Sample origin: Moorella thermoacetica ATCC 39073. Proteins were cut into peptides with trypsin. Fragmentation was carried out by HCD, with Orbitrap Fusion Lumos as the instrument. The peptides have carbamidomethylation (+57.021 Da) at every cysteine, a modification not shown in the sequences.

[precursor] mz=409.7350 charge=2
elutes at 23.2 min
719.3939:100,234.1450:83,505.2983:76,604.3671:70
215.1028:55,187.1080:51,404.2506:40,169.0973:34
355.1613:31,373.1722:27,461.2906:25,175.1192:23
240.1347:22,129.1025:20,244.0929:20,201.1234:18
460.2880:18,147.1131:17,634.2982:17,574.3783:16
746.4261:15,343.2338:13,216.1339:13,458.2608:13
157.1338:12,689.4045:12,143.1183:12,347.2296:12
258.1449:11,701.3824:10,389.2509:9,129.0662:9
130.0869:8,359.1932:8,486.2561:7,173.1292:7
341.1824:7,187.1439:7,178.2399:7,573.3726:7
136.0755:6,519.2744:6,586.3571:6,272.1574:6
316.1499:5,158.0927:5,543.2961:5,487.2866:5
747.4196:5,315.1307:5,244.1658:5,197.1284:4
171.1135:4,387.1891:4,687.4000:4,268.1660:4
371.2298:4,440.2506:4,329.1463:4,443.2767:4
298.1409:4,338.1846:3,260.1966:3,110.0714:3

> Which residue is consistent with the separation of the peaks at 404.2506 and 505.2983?
The gap comes to 101.0477. The residue that fits is threonine (T), residue mass 101.0477.

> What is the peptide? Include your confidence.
{"VDVTGISK": "near certain, 99%"}

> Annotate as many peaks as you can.
* 129.1025 = y1-H2O
* 130.0869 = y1-NH3
* 143.1183 = internal GI-CO
* 147.1131 = y1
* 171.1135 = internal GI
* 173.1292 = internal VT-CO
* 187.1080 = a2
* 201.1234 = internal VT
* 215.1028 = b2
* 216.1339 = y2-H2O
* 234.1450 = y2
* 240.1347 = internal VTG-H2O
* 258.1449 = internal VTG
* 298.1409 = internal DVT-H2O
* 316.1499 = internal DVT
* 347.2296 = y3
* 359.1932 = internal TGIS
* 371.2298 = internal VTGI
* 373.1722 = internal DVTG
* 404.2506 = y4
* 487.2866 = y5-H2O
* 505.2983 = y5
* 586.3571 = y6-H2O
* 604.3671 = y6
* 701.3824 = y7-H2O
* 719.3939 = y7
Probable second peptide in the scan: AGDLATIR (2+), giving b2 129.0662, y1 175.1192, b3 244.0929, y3 389.2509, y4 460.2880, y5 573.3726